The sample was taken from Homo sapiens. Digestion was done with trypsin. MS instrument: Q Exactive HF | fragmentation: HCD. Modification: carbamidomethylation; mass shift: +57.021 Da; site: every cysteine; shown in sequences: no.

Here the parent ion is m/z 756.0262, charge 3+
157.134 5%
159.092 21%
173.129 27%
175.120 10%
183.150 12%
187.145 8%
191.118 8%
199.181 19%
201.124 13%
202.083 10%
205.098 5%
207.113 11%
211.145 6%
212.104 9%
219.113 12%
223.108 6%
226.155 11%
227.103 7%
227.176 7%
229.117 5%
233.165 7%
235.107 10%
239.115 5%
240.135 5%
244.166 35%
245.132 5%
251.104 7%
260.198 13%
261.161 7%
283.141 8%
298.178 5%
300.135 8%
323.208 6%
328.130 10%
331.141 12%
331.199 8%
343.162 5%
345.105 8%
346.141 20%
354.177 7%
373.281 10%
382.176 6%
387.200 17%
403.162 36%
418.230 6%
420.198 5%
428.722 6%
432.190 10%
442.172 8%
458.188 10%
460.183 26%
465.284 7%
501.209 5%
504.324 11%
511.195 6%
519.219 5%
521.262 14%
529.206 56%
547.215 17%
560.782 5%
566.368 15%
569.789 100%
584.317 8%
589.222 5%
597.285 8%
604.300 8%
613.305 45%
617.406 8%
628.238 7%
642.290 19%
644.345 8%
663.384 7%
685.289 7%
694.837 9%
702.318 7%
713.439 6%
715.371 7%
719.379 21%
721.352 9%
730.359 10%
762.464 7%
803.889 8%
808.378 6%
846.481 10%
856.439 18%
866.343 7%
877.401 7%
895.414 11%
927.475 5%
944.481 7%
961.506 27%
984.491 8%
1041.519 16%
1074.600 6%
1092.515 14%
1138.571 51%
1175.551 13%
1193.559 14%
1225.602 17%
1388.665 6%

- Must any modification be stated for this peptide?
  Yes, the peptide bears cyclisation to pyroglutamate on the N-terminus.

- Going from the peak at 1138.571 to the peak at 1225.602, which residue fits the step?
  The difference is 87.031, which corresponds to serine (S), residue mass 87.032.

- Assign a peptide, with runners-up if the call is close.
  [-17.0265]-QSFGGSLFAYSPGGAHGMLSSPK
Assignment confidence: 99%

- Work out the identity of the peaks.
  173.129: int SL-CO
191.118: int FA-CO
201.124: int SL
202.083: int GGS
205.098: int FG
207.113: int SF-CO
212.104: int PGG
219.113: int FA
223.108: int YS-CO
226.155: y2-H2O+
233.165: int LF-CO
235.107: int SF
244.166: y2+
245.132: int ML
251.104: int YS
261.161: int LF
283.141: int PGGA
328.130: b3-H2O+
331.199: y3+
346.141: b3+
382.176: int FAY
403.162: b4+
418.230: y4+
420.198: int PGGAH
428.722: y8++
432.190: a5+
442.172: b5-H2O+
460.183: b5+
519.219: a6+
521.262: y11++
529.206: b6-H2O+
547.215: b6+
560.782: y12-H2O++
569.789: y12++
604.300: y13-H2O++
613.305: y13++
642.290: b7-H2O+
644.345: y6-H2O+
694.837: y14++
719.379: y7+
721.352: y15-H2O++
730.359: y15++
803.889: y16++
856.439: y8+
927.475: y9+
984.491: y10+
1041.519: y11+
1138.571: y12+
1225.602: y13+
1388.665: y14+

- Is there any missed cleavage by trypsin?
  No site was missed.